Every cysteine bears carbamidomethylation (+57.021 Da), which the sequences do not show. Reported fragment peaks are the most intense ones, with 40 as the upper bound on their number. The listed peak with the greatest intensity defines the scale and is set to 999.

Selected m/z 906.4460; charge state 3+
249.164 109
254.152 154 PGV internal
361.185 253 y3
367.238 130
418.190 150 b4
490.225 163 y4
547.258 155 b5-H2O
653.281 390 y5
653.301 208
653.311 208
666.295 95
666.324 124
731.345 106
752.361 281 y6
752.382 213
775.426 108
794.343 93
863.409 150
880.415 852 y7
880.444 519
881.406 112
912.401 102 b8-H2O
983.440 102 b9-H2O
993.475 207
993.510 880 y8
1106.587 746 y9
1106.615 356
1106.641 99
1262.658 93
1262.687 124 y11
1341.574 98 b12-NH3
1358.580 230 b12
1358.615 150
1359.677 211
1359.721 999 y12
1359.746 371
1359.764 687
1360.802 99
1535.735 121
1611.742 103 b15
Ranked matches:
1. TSQTFTTYADNQPGVLIQVYEGER	0.90
PTMs: none
Chemical formula: C119H181N31O42
Precursor error: +6.7 ppm
Intensity explained: 56%
Stretches of unproven order: T1-T4, F5-Q12, G14-V15, G22-R24

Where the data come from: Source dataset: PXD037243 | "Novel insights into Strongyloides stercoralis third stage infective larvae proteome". In terms of species, the sample is from Strongyloides stercoralis. Sample conditions: material: infective third-stage larvae (iL3); time: 3 days agar plate culture; extract: RapiGest SF in TEAB lysate, tryptic digest. The peptides result from digestion with trypsin. Spectra were acquired on TripleTOF 5600.